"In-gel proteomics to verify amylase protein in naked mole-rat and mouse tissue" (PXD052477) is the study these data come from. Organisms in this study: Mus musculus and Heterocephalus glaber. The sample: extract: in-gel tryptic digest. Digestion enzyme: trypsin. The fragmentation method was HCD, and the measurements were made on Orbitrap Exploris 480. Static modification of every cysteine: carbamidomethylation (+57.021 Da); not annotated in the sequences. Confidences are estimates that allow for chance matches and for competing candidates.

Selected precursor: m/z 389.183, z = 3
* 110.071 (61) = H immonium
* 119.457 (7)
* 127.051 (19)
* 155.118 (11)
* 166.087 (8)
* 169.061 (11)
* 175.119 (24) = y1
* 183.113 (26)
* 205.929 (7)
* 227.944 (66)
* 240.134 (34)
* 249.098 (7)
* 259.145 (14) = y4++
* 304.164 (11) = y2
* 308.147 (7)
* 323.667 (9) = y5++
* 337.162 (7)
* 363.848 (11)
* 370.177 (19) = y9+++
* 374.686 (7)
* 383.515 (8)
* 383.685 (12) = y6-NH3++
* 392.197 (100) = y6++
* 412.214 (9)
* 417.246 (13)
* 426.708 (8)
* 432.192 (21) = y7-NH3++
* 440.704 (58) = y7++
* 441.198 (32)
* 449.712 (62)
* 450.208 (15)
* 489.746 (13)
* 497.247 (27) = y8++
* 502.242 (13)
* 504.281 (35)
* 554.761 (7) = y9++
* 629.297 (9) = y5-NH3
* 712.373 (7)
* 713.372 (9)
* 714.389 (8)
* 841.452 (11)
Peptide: GDIN(-17.03)HERGER
P(correct): 0.75
Precursor neutral mass: 1164.527 Da